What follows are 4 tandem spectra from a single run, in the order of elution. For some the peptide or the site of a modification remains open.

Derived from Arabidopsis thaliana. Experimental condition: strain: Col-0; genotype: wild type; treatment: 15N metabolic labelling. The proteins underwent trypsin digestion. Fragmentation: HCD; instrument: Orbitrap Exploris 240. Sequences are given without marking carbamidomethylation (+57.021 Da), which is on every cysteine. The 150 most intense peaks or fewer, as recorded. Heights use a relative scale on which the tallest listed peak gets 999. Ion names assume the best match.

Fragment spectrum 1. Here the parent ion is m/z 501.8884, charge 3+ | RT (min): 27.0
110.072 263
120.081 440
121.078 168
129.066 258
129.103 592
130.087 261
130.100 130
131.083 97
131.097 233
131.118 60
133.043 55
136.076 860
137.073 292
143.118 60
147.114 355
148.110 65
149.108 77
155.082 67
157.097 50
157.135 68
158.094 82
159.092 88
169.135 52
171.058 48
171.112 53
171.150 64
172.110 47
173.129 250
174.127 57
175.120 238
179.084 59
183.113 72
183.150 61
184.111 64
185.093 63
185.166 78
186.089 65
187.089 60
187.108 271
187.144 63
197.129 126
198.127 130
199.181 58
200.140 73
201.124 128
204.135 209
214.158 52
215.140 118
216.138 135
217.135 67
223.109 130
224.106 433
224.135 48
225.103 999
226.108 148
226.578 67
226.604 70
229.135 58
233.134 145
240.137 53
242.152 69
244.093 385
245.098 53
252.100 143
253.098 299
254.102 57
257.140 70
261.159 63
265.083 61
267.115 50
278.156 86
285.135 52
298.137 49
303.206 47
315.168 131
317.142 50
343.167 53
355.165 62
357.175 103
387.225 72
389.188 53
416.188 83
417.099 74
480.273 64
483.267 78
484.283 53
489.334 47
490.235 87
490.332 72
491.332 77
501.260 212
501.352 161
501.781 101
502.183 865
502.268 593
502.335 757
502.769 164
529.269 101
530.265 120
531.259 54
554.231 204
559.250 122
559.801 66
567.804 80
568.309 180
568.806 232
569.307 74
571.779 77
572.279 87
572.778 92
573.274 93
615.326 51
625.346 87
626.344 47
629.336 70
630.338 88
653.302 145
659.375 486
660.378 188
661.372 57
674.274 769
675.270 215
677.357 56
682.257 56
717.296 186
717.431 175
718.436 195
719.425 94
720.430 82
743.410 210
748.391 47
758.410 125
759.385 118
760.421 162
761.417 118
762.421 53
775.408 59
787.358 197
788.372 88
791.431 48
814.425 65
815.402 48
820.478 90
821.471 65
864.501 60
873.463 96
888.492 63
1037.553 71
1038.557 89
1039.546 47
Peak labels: y1 (147.114), y2 (278.156), y4 (554.231), y5 (717.296), b5 (559.250), b6 (674.274), b7 (787.358), y1-H2O (129.103), y1-NH3 (130.087), y3-H2O (389.188), y4-CH4SO (490.235), y5-CH4SO (653.302), immonium Y (136.076)
Possible peptides:
#1 TREGN(+0.98)DLYM(+15.99)EMK: 0.90
Chemical formula: C61H98N16O24S2
Source protein: ATP synthase subunit beta, chloroplastic (atpB, P19366)
Measured neutral mass: 1502.643 Da

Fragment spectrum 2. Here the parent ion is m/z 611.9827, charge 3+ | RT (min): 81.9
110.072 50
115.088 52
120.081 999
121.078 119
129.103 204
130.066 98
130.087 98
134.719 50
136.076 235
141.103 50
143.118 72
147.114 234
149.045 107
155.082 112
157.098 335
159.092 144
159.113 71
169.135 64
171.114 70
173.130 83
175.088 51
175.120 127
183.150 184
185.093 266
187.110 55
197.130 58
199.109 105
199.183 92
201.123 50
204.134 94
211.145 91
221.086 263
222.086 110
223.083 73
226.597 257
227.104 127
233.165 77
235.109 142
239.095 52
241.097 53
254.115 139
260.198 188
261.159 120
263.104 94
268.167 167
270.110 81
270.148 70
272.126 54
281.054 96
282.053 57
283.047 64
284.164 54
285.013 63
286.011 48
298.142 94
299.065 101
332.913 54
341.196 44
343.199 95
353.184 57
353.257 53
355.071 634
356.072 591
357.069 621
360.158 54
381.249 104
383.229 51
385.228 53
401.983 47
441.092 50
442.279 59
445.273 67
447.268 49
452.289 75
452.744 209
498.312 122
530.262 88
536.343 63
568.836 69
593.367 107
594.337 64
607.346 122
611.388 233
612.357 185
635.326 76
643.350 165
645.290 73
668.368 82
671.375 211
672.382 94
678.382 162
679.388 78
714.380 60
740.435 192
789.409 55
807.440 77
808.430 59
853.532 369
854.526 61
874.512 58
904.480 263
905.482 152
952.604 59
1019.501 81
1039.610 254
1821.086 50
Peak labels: y1 (147.114), y2 (260.198), y5 (607.346), y6 (678.382), y7 (807.440), y8 (904.480), y8^2 (452.744), y9 (1019.501), b2 (263.104), b3 (360.158), b5 (530.262), b6 (643.350), b7 (714.380), y1-H2O (129.103), y1-NH3 (130.087), y7-H2O (789.409), a2 (235.109), internal PLG (268.167), internal PEA (298.142), internal GLAT (343.199), internal PLGL (381.249), internal PLGLA (452.289), internal PEAFAE (645.290), immonium F (120.081), y6 M+1 (679.388), y8 M+1 (905.482)
Possible peptides:
#1 FDPLGLATDPEAFAELK: 0.99
Chemical formula: C85H128N18O27
Measured neutral mass: 1832.926 Da

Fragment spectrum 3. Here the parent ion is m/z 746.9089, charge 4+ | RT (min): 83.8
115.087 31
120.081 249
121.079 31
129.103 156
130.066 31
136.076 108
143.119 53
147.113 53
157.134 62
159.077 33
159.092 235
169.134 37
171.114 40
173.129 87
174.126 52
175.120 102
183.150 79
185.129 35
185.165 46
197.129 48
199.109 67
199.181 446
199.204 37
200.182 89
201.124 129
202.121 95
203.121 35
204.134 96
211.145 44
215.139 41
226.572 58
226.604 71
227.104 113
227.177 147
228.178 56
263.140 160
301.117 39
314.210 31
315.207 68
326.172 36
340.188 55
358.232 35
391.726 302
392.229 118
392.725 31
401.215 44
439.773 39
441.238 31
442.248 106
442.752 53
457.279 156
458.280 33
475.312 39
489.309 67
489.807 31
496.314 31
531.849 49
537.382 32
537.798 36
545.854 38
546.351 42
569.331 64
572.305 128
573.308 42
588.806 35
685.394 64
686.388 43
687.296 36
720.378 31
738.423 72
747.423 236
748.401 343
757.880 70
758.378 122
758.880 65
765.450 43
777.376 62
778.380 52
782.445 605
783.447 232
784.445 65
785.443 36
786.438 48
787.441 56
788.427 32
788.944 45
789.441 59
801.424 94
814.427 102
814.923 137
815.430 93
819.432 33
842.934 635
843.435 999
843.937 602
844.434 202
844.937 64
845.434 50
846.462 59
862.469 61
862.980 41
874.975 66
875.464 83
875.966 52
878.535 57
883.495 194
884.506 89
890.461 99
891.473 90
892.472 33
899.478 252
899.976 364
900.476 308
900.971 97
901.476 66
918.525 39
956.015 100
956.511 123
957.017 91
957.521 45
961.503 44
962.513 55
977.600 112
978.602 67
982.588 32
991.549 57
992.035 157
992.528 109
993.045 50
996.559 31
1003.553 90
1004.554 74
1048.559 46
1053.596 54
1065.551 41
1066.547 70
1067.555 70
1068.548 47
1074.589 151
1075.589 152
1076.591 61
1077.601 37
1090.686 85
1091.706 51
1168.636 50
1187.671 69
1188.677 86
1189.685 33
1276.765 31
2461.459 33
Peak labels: y1 (175.120), y6^2 (358.232), y13^2 (757.880), y14^2 (814.427), y15^2 (842.934), y16^2 (899.478), y17^2 (956.015), y18^2 (991.549), b6 (777.376), b7 (890.461), b8 (1003.553), b9 (1074.589), b9^2 (537.798), b10 (1187.671), a7 (862.469), immonium Y (136.076), y13^2 M+1 (758.378), y13^2 M+2 (758.880), b6 M+1 (778.380), y14^2 M+1 (814.923), y14^2 M+2 (815.430), y15^2 M+1 (843.435), y15^2 M+2 (843.937), y15^2 M+3 (844.434), y16^2 M+1 (899.976), y16^2 M+2 (900.476), y16^2 M+3 (900.971), y17^2 M+1 (956.511), y17^2 M+2 (957.017), y17^2 M+3 (957.521), b8 M+1 (1004.554), b9 M+1 (1075.589), b9 M+2 (1076.591), b9 M+3 (1077.601), b10 M+1 (1188.677), b10 M+2 (1189.685)
Possible peptides:
#1 YKELQDIIAILGLD(-18.01)ELSEEDRLTVAR: 0.15
#2 YKELQDIIAILGLDELSEED(-18.01)RLTVAR: 0.15
Positional isomers that this scan does not fully resolve.
Measured neutral mass: 2983.606 Da

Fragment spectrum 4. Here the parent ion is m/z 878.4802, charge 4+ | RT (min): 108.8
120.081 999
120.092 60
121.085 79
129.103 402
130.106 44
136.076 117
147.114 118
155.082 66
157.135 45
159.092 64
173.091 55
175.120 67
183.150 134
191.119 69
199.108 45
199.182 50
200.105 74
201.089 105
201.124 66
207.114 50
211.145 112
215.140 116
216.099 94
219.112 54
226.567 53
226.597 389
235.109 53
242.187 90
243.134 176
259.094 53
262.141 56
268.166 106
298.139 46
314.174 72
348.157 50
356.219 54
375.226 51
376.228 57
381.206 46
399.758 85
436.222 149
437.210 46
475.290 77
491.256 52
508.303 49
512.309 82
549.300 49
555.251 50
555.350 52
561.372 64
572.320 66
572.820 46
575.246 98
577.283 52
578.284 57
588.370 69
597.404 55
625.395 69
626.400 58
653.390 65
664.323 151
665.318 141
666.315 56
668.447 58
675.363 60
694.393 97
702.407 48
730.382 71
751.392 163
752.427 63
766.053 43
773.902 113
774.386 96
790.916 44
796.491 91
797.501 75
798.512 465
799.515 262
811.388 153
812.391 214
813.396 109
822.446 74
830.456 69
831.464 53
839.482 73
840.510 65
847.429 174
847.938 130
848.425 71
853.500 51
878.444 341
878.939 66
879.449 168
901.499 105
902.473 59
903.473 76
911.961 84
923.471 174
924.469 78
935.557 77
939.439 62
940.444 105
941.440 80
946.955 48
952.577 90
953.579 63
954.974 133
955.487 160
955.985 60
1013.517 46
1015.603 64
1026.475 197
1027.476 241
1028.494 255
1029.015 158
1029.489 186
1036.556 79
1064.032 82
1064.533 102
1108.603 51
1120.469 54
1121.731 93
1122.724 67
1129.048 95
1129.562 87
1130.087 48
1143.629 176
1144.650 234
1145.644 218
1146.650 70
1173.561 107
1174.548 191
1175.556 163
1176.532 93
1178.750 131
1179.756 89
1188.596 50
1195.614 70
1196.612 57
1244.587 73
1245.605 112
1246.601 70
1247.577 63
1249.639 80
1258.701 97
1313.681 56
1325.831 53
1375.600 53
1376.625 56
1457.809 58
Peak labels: y1 (147.114), y4 (475.290), y5 (588.370), y7 (798.512), y7^2 (399.758), y10 (1121.731), y10^2 (561.372), y11 (1178.750), y12 (1325.831), b2 (201.124), b5 (512.309), b6 (625.395), b8 (853.500), b9 (952.577), y1-H2O (129.103), a6 (597.404), internal GPL (268.166), internal PEA (298.139), internal PTILLD (653.390), immonium F (120.081), immonium F M+1 (121.085), y1-H2O M+1 (130.106), b6 M+1 (626.400), y7 M+1 (799.515), b9 M+1 (953.579), y11 M+1 (1179.756)
Possible peptides:
#1 ISPTILLDVPEASSMMQEEIFGPLLPIITVQK at M+1: 0.80
#2 ISPTILLDVPEASSMMQ(+0.98)EEIFGPLLPIITVQK: 0.10
The extra dalton could be deamidation or an isotope peak.
Measured neutral mass: 3509.892 Da (M+1 peak)